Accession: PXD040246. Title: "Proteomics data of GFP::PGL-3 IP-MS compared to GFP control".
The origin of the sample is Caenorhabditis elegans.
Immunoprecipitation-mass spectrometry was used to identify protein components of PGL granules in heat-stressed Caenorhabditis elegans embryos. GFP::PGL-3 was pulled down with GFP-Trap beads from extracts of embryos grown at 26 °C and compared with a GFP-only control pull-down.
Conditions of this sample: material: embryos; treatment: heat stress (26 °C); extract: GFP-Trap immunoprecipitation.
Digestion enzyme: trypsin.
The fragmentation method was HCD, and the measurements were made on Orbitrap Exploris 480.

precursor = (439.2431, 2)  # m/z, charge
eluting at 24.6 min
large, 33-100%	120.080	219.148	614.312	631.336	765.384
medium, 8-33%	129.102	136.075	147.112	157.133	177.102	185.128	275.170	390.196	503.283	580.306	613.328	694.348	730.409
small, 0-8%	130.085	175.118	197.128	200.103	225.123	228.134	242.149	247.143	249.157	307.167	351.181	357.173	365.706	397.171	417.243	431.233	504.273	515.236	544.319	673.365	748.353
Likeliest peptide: FVQLDGAK
Match probability: 0.99
Monoisotopic mass: 876.4705 Da
Precursor error: +1.3 ppm
Intensity explained: 68%
Bonds covered: 6 of 7
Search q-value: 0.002
Protein: RTP1_C1 domain-containing protein (ekl-6, Q22528)
Neutral mass: 876.472 Da
Residues whose order the peaks leave open: G6-A7
Marked peaks: {"120.080": "Imm-F", "129.102": "y1-H2O", "130.085": "y1-NH3", "147.112": "y1", "219.148": "a2", "228.134": "int. VQ", "242.149": "int. QL", "247.143": "b2", "275.170": "y3", "307.167": "y6-H2O^2", "357.173": "int. QLD", "365.706": "y7^2", "390.196": "y4", "503.283": "y5", "613.328": "y6-H2O", "614.312": "y6-NH3", "631.336": "y6", "730.409": "y7"}